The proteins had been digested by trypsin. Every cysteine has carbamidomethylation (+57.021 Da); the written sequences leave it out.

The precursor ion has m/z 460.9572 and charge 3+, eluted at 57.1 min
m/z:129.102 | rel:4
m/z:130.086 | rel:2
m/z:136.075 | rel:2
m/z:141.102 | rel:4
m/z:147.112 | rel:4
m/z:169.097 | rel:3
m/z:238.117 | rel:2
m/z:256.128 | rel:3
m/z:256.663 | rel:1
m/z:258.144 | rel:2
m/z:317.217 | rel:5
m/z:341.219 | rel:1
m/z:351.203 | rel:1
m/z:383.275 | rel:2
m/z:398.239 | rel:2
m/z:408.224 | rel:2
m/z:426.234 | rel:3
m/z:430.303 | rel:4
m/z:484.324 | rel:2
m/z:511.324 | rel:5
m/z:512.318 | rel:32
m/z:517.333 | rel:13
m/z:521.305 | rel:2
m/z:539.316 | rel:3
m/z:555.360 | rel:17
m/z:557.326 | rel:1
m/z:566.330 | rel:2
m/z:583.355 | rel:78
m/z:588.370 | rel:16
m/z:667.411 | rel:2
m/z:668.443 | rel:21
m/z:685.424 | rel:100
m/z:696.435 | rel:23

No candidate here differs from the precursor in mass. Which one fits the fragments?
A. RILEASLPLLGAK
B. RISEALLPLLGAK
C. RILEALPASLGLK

Selected: C, RILEALPASLGLK. The matched b and y ions number 5 for A, 1 for B and 11 for C.

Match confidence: 99%
Peak identities: 147.112 [y1], 317.217 [y3], 430.303 [y4], 517.333 [y5], 588.370 [y6], 685.424 [y7], 383.275 [b3], 512.318 [b4], 256.663 [b4++], 583.355 [b5], 696.435 [b6], 129.102 [y1-H2O], 130.086 [y1-NH3], 667.411 [y7-H2O], 566.330 [b5-NH3], 484.324 [a4], 555.360 [a5], 668.443 [a6], 141.102 [internal PA-CO], 169.097 [internal PA], 238.117 [internal PAS-H2O], 256.128 [internal PAS], 258.144 [internal SLG], 426.234 [internal PASLG], 539.316 [internal PASLGL]